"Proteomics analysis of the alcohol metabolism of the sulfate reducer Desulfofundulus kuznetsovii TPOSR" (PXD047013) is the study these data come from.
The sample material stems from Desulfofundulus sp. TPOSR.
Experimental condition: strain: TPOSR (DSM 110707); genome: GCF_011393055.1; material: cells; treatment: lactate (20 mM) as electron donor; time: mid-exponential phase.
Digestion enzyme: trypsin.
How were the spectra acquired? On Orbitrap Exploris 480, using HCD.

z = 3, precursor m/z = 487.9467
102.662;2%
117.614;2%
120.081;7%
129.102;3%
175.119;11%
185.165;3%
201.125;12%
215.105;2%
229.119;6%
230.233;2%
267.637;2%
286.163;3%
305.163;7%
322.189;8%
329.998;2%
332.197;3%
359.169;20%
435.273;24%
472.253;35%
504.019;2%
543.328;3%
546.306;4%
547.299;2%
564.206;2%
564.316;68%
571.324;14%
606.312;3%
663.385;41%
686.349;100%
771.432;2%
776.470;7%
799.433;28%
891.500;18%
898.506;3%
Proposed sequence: RSDIVDIVEIFR
Estimated confidence: 0.90
Lower-ranked matches: none in contention
Chemical formula: C65H108N18O20 | Share of listed intensity explained: 94% | Backbone bonds with an ion: 9 of 11 | Residues the ladder does not order: R1-D3
Annotated peaks: b6 (686.349); y4 (564.316); y5 (663.385); b4 (472.253); b7 (799.433); y3 (435.273); b3 (359.169); y7 (891.500); b5 (571.324); int(DI-CO) (201.125); y1 (175.119); y2 (322.189); y6 (776.470); imm(F) (120.081); y2-NH3 (305.163); int(DI) (229.119); y4-H2O (546.306); y9-H2O^2 (543.328); b5^2 (286.163); b8 (898.506); y5^2 (332.197); int(VD) (215.105)